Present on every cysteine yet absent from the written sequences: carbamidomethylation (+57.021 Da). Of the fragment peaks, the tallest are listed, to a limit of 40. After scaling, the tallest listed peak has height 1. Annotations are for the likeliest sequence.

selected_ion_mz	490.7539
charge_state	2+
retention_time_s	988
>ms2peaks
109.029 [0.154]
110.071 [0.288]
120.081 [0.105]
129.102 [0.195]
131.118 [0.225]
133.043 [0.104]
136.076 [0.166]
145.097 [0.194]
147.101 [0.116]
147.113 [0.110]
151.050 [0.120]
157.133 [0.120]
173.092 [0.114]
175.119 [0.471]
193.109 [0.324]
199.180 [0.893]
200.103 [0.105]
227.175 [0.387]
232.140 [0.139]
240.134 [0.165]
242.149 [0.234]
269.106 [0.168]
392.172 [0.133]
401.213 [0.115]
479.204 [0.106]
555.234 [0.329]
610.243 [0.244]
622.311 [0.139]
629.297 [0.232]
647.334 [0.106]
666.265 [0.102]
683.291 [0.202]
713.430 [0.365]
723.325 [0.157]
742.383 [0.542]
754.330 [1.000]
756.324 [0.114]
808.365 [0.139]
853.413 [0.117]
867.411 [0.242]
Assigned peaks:
- 133.043: immonium C(cam)
- 136.076: immonium Y
- 175.119: y1
- 199.180: a2
- 200.103: int(AQ)
- 227.175: b2
- 232.140: y2
- 392.172: y3
- 555.234: y4
- 666.265: y5-NH3
- 683.291: y5
- 754.330: y6
- 867.411: y7
Top hit: ILAQYCGR
Posterior probability: 99%
Chemical formula: C42H69N13O12S | Error: +2.4 ppm | Share of listed intensity explained: 46% | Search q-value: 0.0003 | Taxon: Chlamydomonas reinhardtii | Stretches of unproven order: none

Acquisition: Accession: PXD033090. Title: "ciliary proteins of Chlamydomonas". This one is from Chlamydomonas reinhardtii. The protease here was trypsin. Fragment spectra were generated by HCD and measured on Q Exactive HF.